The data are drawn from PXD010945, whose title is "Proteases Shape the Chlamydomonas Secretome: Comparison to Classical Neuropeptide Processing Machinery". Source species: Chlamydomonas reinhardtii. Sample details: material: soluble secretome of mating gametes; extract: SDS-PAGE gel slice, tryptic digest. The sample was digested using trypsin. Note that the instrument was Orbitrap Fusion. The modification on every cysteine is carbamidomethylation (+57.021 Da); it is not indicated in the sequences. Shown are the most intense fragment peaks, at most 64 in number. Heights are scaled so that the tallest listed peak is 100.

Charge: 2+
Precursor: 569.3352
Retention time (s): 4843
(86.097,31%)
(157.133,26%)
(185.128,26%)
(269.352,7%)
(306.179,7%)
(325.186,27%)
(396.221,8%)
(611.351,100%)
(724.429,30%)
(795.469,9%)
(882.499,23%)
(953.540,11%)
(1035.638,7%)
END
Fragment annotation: immonium L/I 86.097; a2 157.133; b2 185.128; y5²⁺ 306.179; b4-H2O 325.186; b5-H2O 396.221; y5 611.351; y6 724.429; y7 795.469; y8 882.499; y9 953.540
Suggested sequence: ALASAIPPLER (prob. 99%)
PTMs: none; Error: +0.4 ppm; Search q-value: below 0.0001; Taxon: Chlamydomonas reinhardtii; Observed mass: 1136.656 Da; Residues whose order the peaks leave open: A1-L2, P7-R11